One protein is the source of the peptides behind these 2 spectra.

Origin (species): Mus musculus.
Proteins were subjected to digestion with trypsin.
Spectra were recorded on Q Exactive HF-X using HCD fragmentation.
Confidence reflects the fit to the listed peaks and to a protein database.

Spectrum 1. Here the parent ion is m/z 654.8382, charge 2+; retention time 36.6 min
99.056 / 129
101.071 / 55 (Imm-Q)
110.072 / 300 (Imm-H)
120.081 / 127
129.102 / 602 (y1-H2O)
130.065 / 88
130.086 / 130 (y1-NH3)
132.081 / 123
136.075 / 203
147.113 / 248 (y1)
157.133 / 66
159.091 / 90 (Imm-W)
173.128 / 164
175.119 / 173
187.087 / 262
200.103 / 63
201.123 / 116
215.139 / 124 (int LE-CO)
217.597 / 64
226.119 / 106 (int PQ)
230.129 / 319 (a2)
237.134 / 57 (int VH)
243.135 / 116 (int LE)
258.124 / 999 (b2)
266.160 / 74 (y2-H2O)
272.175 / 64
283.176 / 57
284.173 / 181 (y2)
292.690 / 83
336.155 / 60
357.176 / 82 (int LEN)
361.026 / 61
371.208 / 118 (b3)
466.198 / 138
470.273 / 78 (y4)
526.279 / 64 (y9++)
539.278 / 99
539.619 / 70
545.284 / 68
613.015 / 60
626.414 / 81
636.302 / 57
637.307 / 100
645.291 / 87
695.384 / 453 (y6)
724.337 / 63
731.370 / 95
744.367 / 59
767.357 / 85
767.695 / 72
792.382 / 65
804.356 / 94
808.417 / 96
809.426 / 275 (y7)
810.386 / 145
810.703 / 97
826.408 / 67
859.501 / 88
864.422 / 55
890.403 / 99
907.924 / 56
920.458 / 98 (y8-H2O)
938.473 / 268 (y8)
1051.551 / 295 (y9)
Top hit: AWLENPQSVHK, probability 99%

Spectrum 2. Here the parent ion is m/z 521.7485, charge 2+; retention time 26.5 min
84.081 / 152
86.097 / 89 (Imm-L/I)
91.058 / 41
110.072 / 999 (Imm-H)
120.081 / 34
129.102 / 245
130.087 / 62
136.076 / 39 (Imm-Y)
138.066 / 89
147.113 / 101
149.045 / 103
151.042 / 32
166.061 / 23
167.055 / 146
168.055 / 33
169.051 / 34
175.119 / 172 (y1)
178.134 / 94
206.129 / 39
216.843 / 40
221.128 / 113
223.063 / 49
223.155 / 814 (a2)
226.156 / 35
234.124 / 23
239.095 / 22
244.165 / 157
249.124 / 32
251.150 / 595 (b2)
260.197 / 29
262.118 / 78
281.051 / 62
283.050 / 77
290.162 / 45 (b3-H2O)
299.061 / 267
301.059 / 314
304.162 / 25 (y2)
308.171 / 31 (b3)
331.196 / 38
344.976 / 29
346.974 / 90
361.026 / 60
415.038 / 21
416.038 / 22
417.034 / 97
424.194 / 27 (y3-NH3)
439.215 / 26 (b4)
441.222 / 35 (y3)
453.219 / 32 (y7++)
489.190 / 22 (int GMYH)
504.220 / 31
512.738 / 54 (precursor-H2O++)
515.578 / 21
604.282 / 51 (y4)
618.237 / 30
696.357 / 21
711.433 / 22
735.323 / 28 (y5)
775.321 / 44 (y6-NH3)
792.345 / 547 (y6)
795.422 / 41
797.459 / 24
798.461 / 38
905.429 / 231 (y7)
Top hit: HLGMYHER, probability 99%

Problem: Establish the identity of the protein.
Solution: 2-oxoglutarate dehydrogenase-like, mitochondrial (Ogdhl, E9Q7L0).

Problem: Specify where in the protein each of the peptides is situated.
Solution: AWLENPQSVHK (58-68), HLGMYHER (356-363).

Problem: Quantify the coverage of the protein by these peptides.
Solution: 2% (19 of 1029 residues).